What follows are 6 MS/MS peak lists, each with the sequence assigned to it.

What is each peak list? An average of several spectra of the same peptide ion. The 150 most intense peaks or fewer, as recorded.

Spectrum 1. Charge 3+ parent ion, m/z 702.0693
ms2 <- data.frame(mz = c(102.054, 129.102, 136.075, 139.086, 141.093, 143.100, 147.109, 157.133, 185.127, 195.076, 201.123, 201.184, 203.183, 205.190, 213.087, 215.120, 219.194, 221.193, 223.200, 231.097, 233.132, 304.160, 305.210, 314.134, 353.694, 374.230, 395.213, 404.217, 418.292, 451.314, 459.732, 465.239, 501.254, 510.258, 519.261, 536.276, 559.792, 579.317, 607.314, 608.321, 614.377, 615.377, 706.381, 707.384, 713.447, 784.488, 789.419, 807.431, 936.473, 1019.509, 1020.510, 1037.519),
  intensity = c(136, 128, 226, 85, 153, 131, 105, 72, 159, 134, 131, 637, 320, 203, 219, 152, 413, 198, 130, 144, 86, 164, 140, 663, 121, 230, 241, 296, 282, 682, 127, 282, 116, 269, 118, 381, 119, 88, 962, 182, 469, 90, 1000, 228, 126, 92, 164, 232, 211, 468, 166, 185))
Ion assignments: [(451.314, "y(1) +K(itraq8)"), (614.377, "y(2) +Y"), (713.447, "y(3) +V"), (784.488, "y(4) +A"), (465.239, "b(1) +(itraq8)-C(cam)"), (536.276, "b(2) +A"), (607.314, "b(3) +A"), (706.381, "b(4) +V"), (807.431, "b(5) +T"), (936.473, "b(6) +E"), (1037.519, "b(7) +T"), (789.419, "b(5)-H2O"), (1019.509, "b(7)-H2O"), (579.317, "a(3)"), (157.133, "LA-CO internal"), (185.127, "LA internal"), (201.123, "VT internal"), (213.087, "TE-H2O internal"), (231.097, "TE internal"), (102.054, "immonium E"), (136.075, "immonium Y"), (305.210, "intact tag"), (608.321, "b(3) isotope"), (615.377, "y(2) isotope"), (707.384, "b(4) isotope"), (1020.510, "b(7)-H2O isotope")]
Interpretation: (itraq8)-C(cam)AAVTETVLAAVYK(itraq8)
P(correct): 99%

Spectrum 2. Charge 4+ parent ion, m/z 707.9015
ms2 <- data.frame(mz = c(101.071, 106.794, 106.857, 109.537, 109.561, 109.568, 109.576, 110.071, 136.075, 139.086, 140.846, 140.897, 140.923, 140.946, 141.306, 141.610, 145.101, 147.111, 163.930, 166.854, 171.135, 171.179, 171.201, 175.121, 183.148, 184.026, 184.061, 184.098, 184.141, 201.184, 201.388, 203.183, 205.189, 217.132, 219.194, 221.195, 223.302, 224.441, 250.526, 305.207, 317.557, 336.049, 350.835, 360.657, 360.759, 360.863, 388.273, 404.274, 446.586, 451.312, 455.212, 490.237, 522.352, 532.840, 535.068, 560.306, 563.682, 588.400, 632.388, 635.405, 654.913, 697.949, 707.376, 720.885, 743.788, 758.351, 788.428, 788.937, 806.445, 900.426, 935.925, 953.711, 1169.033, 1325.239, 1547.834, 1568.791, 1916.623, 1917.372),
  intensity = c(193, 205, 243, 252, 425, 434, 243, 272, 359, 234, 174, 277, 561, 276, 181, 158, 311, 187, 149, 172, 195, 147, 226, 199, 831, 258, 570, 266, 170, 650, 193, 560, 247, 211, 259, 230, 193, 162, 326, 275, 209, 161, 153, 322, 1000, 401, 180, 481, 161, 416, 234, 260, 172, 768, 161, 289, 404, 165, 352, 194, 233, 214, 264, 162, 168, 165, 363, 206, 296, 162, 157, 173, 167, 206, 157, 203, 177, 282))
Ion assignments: [(175.121, "y(1) +R"), (560.306, "y(5)"), (806.445, "y(7) +VF"), (404.274, "b(1) +(itraq8)-V"), (632.388, "b(3) +LD"), (532.840, "b(4)++ +K(itraq8)"), (654.913, "b(6)++ +PF"), (788.428, "y(7)-H2O"), (101.071, "immonium Q"), (305.207, "intact tag")]
Interpretation: (itraq8)-VLDK(itraq8)PFLM(ox)PIEDVFSIQGR
P(correct): 90%

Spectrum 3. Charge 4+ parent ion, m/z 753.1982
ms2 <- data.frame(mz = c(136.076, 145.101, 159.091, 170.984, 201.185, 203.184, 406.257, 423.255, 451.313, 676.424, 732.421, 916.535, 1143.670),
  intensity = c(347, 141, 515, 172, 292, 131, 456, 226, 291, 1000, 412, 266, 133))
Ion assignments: [(451.313, "y(1) +K(itraq8)"), (676.424, "y(4) +PGA"), (406.257, "b(1) +(itraq8)-T"), (732.421, "b(4) +PTQ"), (916.535, "b(6) +IA"), (1143.670, "b(8) +LN"), (159.091, "immonium W")]
Interpretation: (itraq8)-TPTQIALNWLVAQGNVIPIPGAK(itraq8)
P(correct): 90%

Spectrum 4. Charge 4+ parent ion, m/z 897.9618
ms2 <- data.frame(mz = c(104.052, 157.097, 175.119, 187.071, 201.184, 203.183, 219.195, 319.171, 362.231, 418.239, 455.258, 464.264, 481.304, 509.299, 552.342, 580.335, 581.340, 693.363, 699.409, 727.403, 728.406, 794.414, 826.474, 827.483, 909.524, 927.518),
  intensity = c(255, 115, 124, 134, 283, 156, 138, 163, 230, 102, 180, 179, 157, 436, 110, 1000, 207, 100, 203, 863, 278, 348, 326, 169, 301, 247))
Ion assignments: [(175.119, "y(1) +R"), (319.171, "y(3) +SG"), (418.239, "y(4) +V"), (693.363, "y(6) +FQ"), (794.414, "y(7) +T"), (362.231, "b(1) +(itraq8)-G"), (509.299, "b(2) +F"), (580.335, "b(3) +A"), (727.403, "b(4) +F"), (826.474, "b(5) +V"), (927.518, "b(6) +T"), (481.304, "a(2)"), (552.342, "a(3)"), (699.409, "a(4)"), (187.071, "GE internal"), (104.052, "immonium M"), (581.340, "b(3) isotope"), (728.406, "b(4) isotope"), (827.483, "b(5) isotope")]
Interpretation: (itraq8)-GFAFVTMASGEEAQAAIDK(itraq8)FDTFQVSGR
P(correct): 90%

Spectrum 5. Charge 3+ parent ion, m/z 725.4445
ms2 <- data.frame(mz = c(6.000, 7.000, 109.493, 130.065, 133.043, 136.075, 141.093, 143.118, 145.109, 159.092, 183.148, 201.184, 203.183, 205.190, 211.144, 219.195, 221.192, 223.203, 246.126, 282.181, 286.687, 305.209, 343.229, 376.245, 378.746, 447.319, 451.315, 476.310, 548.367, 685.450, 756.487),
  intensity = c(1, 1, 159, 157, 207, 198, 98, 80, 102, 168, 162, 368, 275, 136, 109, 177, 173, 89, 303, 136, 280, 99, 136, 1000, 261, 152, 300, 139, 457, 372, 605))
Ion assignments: [(451.315, "y(1) +K(itraq8)"), (548.367, "y(2) +P"), (376.245, "b(1) +(itraq8)-A"), (685.450, "b(4) +VPL"), (756.487, "b(5) +A"), (447.319, "a(2)"), (183.148, "PL-CO internal"), (211.144, "PL internal"), (282.181, "PLA internal"), (133.043, "immonium C(cam)"), (305.209, "intact tag")]
Interpretation: (itraq8)-AVPLALGLLC(cam)ISNPK(itraq8)
P(correct): 90%

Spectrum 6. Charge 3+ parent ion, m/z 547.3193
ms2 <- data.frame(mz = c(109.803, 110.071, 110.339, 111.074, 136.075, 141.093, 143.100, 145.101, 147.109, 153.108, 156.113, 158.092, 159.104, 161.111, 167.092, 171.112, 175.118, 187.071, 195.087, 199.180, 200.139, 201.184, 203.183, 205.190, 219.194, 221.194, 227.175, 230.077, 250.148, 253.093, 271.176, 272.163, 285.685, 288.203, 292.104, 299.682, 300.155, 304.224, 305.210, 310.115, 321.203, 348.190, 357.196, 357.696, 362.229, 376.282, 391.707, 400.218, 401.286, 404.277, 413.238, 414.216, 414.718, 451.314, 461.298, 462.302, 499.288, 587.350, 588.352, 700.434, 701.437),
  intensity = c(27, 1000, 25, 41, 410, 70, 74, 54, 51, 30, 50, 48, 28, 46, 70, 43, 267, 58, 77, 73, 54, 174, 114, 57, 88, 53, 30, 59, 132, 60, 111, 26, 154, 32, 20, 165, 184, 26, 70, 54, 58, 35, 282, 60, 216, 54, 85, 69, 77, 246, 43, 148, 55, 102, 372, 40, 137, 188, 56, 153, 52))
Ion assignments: [(175.118, "y(1) +R"), (288.203, "y(2) +I"), (401.286, "y(3) +I"), (587.350, "y(5) +GE"), (700.434, "y(6) +I"), (404.277, "b(1) +(itraq8)-V"), (461.298, "b(2) +G"), (299.682, "b(3)++ +H"), (357.196, "b(4)++ +D"), (414.216, "b(5)++ +N"), (158.092, "y(1)-NH3"), (271.176, "y(2)-NH3"), (348.190, "b(4)-H2O++"), (376.282, "a(1)"), (167.092, "GH-CO internal"), (171.112, "IG internal"), (187.071, "GE internal"), (195.087, "GH internal"), (199.180, "LI-CO internal"), (227.175, "LI internal"), (230.077, "DN internal"), (253.093, "HD internal"), (300.155, "IGE internal"), (310.115, "GHD internal"), (413.238, "LIGE internal"), (110.071, "immonium H"), (305.210, "intact tag"), (111.074, "immonium H isotope"), (357.696, "b(4)++ isotope"), (414.718, "b(5)++ isotope"), (462.302, "b(2) isotope"), (588.352, "y(5) isotope"), (701.437, "y(6) isotope")]
Interpretation: (itraq8)-VGHDNLIGEIIR
P(correct): 99%

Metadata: In terms of species, the sample is from Arabidopsis thaliana. Fragmentation was done with HCD.